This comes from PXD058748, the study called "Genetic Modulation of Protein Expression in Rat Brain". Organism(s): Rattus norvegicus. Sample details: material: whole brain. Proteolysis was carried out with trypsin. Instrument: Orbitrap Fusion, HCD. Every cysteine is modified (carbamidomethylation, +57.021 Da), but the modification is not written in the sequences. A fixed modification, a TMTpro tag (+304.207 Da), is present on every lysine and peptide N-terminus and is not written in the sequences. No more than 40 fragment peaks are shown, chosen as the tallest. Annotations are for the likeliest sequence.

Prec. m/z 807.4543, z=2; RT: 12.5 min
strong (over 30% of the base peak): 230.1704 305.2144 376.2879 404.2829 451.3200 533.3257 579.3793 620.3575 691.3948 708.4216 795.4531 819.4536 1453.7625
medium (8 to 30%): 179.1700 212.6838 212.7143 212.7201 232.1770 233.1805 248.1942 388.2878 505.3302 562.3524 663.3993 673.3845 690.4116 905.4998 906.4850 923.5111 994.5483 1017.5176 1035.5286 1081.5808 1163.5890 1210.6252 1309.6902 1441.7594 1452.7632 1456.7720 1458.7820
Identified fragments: cleaved tag = 305.21; a1 = 376.29; b1 = 404.28; y1 = 451.32; a2 = 505.33; b2 = 533.33; y2-17 = 562.35; y2 = 579.38; b3 = 620.36; a4 = 663.40; b4-18 = 673.38; y3-18 = 690.41; b4 = 691.39; y3 = 708.42; y4 = 795.45; b5 = 819.45; y5-18 = 905.50; b6 = 906.49; y5 = 923.51; y6 = 994.55; b7-18 = 1017.52; b7 = 1035.53; y7 = 1081.58; b8 = 1163.59; y8 = 1210.63
Putative peptide: VESAQSEQK (0.99)
Elemental formula: C56[13C]14H118N14[15N]4O24 | Precursor error: +1.4 ppm | Matched intensity: 72% | Protein: Nuclear cap-binding protein subunit 1 (Ncbp1, Q56A27) | Taxon: Rattus norvegicus | Neutral mass: 1612.894 Da | Residues whose order the peaks leave open: none